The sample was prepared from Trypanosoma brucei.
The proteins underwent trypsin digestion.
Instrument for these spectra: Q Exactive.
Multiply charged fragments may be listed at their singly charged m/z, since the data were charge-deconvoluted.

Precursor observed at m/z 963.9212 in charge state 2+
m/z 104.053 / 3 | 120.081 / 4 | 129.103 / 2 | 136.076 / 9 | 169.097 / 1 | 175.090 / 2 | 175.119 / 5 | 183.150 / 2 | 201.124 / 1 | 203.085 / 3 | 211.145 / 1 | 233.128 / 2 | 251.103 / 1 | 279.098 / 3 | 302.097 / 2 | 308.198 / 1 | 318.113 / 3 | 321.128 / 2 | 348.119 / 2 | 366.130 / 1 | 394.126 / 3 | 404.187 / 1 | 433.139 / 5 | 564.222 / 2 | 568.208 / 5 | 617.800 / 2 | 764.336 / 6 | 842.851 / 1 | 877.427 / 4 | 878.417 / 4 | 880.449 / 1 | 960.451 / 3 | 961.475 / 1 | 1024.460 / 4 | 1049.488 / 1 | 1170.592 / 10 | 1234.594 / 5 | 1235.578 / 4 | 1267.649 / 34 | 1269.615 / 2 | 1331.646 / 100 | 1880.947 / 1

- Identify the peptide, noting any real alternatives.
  {"MADDYPPIM(ox)LSLC(cam)GGDR": "99%"}

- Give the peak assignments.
  175.119 (y1 +R) | 404.187 (y4 +GGD) | 564.222 (y5 +C(cam)) | 764.336 (y7 +SL) | 877.427 (y8 +L) | 1024.460 (y9 +M(ox)) | 1234.594 (y11 +PI) | 617.800 (y11^2) | 1331.646 (y12 +P) | 203.085 (b2 +MA) | 318.113 (b3 +D) | 433.139 (b4 +D) | 1170.592 (y11-CH4SO) | 1267.649 (y12-CH4SO) | 175.090 (a2) | 183.150 (internal-PI-CO) | 201.124 (internal-LS) | 211.145 (internal-PI) | 251.103 (internal-DY-CO) | 279.098 (internal-DY) | 302.097 (internal-ADD) | 308.198 (internal-PPI) | 394.126 (internal-DDY) | 104.053 (immonium M) | 136.076 (immonium Y)

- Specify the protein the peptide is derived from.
  Calpain, putative cysteine peptidase, Clan CA, family C2, putative (TB927.1.2120, Q4GZ09), residues 579 to 595.

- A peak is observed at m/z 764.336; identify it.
  The signal at m/z 764.336 corresponds to y7, namely the last 7 residues (SLCGGDR), charge 1+.

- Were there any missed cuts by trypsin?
  No missed cleavages.